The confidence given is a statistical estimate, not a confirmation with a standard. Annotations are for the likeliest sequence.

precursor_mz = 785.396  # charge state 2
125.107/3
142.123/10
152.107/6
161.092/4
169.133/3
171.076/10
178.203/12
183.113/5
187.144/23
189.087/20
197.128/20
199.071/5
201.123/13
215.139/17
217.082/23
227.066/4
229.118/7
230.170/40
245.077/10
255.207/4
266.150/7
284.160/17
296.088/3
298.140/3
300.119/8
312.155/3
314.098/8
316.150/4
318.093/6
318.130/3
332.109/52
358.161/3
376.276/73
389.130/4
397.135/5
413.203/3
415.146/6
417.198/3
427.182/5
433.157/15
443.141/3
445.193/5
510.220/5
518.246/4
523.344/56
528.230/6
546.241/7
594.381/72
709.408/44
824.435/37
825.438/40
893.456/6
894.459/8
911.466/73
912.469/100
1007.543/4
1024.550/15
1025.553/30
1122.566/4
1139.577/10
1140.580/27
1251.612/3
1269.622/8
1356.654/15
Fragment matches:
376.276: y1+
523.344: y2+
594.381: y3+
709.408: y4+
824.435: y5+
911.466: y6+
1024.550: y7+
1139.577: y8+
215.139: b2+
546.241: b5+
893.456: y6-H2O+
197.128: b2-H2O+
284.160: b3-H2O+
413.203: b4-H2O+
528.230: b5-H2O+
187.144: a2+
518.246: a5+
161.092: int TS-CO
171.076: int TS-H2O
183.113: int LS-H2O
189.087: int TS
199.071: int SE-H2O
201.123: int LS
217.082: int SE
227.066: int ED-H2O
229.118: int DL
245.077: int ED
298.140: int DLS-H2O
300.119: int TSE-H2O
314.098: int SED-H2O
316.150: int DLS
318.093: int SDD
318.130: int TSE
332.109: int SED
358.161: int EDL
389.130: int SDDA
433.157: int TSED
445.193: int SEDL
230.170: intact tag
Candidate sequences:
#1 LTSEDLSDDAFK[+229.1629] [confident]
Mods: a TMT 6/10/11-plex tag on K12
Elemental formula: C65[13C]4H109N14[15N]O26
Intensity explained: 70%
Bonds covered: 9 of 11
Protein match: Dimethylglycine dehydrogenase, mitochondrial (Dmgdh, Q9DBT9)
Protein positions: 637-648
Taxon: Mus musculus
Precursor neutral mass: 1568.777 Da
Residues whose order the peaks leave open: L1-T2, S3-E4

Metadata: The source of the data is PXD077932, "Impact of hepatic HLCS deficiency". Material from Mus musculus was analysed. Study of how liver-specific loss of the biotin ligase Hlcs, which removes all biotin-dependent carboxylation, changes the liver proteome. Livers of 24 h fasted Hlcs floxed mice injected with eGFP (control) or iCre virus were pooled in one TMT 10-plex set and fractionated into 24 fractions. Sample conditions: run type: fraction series; material: liver; genotype: Hlcs floxed; time: 24 h fasted; tmt mix: eGFP-injected control and iCre-injected Hlcs liver knockout; fraction: 7. Digestion: trypsin. Precursors were fragmented using HCD; instrument: Orbitrap Fusion Lumos.